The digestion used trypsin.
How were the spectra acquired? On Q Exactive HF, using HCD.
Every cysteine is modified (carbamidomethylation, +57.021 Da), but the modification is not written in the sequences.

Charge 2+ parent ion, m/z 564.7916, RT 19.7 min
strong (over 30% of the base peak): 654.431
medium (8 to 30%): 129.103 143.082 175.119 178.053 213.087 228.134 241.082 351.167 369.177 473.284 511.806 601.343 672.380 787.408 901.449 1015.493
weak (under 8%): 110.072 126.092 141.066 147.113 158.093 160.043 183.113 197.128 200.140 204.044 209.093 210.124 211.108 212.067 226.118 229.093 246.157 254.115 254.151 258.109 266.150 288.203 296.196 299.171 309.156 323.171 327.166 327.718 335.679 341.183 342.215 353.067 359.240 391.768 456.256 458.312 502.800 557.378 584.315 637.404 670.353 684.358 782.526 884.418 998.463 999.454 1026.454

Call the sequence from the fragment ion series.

Taking the precursor at m/z 564.7916 with its charge of 2+, we get a neutral mass of 1127.569 Da.

y series from the C-terminal end, starting value H2O + H+ (19.018):
y1 175.119: +156.101 = R
y2 288.203: +113.084 = L/I
y3 359.240: +71.037 = A
y4 473.284: +114.044 = N
y5 601.343: +128.059 = Q
y6 672.380: +71.037 = A
y7 787.408: +115.028 = D
y8 901.449: +114.041 = N
y9 1015.493: +114.044 = N
Between the last y ion and the whole peptide (MH+): 113.08 = L/I

Record: peptide INNDAQNAIR, matched; mass 1127.568 Da, calculated. The masses do not tell L from I, so that choice is not read from the ladders.

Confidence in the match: confident
What each peak is:
  158.093 y1-17
  175.119 y1
  200.140 a2
  210.124 b2-18
  211.108 b2-17
  228.134 b2
  288.203 y2
  299.171 int(NAI)
  342.215 y3-17
  359.240 y3
  456.256 y4-17
  473.284 y4
  584.315 y5-17
  601.343 y5
  672.380 y6
  787.408 y7
  884.418 y8-17
  901.449 y8
  998.463 y9-17
  1015.493 y9